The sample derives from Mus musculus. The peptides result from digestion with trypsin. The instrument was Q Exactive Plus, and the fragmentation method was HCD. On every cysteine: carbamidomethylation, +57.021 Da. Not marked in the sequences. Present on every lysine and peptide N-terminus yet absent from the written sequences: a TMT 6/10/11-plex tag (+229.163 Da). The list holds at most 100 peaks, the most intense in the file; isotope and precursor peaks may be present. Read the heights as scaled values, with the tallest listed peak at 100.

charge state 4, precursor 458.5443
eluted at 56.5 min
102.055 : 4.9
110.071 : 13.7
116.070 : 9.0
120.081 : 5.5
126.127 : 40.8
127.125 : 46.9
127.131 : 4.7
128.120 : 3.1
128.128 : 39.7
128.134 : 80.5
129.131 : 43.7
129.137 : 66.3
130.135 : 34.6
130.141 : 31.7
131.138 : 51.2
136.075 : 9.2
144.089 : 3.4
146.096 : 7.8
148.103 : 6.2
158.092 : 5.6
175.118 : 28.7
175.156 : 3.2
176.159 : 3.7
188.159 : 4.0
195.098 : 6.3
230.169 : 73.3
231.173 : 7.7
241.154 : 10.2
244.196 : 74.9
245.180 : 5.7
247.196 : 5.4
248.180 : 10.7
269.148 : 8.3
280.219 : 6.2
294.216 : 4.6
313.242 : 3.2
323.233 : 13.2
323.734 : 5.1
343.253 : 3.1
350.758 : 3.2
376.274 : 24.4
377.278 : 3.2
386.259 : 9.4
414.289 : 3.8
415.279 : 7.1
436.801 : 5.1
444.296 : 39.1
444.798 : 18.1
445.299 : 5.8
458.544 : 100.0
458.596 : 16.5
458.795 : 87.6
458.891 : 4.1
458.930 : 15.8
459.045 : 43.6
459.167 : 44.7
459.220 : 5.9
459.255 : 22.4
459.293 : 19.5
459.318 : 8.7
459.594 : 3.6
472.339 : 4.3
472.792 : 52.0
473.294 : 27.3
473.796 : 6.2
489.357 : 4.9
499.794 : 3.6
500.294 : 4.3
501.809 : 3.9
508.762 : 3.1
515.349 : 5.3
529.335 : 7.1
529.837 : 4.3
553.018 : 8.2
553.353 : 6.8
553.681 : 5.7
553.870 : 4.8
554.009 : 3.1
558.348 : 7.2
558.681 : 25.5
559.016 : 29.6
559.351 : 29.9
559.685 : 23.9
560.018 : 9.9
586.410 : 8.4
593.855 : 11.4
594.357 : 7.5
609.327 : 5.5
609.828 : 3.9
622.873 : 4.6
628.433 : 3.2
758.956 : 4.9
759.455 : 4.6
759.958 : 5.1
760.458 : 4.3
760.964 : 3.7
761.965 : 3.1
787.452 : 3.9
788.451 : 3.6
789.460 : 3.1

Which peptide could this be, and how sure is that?
KLEDLELKR
Confidence in the match: firm, 99%

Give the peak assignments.
458.544: precursor^4 | 458.795: precursor^4 13C | 128.134: reporter | 230.169: cleaved tag | 129.137: reporter | 472.792: b4^2 | 131.138: reporter | 127.125: reporter | 129.131: reporter | 459.045: precursor^4 13C2 | 126.127: reporter | 128.128: reporter | 444.296: y5^2 | 130.135: reporter | 130.141: reporter | 175.118: y1 | 473.294: b4^2 13C | 444.798: y5^2 13C | 323.233: y3^2 | 593.855: b6^2 | 553.018: b8^3 | 231.173: cleaved tag 13C | 594.357: b6^2 13C | 415.279: b3^2 | 529.335: b5^2 | 553.353: b8^3 13C | 473.796: b4^2 13C2 | 445.299: y5^2 13C2 | 158.092: y1-17 | 515.349: y2-17 | 323.734: y3^2 13C | 102.055: immonium E | 127.131: reporter | 294.216: b1^2 | 622.873: y8^2 | 529.837: b5^2 13C | 501.809: y6^2 | 628.433: y3-17 | 350.758: b2^2

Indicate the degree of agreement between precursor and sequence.
Using the theoretical m/z of 458.5460, one obtains an error of -3.6 ppm.

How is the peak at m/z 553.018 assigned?
The signal at m/z 553.018 is annotated b8^3: the first 8 residues (KLEDLELK), charge 3+.